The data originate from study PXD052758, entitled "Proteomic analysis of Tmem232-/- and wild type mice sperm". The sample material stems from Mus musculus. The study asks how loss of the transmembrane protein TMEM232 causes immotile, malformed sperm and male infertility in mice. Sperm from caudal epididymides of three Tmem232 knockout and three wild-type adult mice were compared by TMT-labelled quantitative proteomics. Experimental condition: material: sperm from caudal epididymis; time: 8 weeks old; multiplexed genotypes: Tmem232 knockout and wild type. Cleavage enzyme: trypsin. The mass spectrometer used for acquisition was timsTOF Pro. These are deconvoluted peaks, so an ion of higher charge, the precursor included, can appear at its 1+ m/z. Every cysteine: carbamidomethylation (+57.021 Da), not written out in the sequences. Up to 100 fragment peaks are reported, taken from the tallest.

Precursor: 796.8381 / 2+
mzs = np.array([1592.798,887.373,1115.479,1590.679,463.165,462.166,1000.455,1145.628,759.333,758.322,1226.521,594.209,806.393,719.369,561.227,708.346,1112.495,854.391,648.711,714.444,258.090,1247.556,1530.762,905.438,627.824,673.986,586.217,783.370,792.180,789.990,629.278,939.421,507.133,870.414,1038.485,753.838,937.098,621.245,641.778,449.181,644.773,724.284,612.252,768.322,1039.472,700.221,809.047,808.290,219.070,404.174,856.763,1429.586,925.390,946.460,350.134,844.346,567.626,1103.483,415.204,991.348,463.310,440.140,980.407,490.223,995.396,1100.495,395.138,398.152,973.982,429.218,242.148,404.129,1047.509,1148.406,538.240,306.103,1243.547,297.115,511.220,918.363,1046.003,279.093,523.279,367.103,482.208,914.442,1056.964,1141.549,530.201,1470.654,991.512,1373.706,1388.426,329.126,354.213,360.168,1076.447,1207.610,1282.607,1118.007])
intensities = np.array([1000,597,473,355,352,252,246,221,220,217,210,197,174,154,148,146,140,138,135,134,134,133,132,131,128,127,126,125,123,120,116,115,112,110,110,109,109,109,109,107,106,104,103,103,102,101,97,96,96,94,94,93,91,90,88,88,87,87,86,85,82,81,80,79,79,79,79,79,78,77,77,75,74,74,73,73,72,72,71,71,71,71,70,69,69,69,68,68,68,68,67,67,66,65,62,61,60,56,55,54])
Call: YDAQDLEEFCFR 99%
Modified residues: only the fixed ones | Elemental formula: C70H97N17O24S | Calculated mass: 1591.6613 Da | Intensity explained: 18% | Bond coverage: 8 of 11 | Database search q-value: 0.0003 | Neutral mass: 1591.662 Da | Residues the ladder does not order: F9-R12
Ions assigned: y6 (887.373); y8 (1115.479); y7 (1000.455); y5 (758.322); y9-NH3 (1226.521); y4 (629.278); y4-NH3 (612.252); y11 (1429.586); b3 (350.134); y9 (1243.547); b2 (279.093)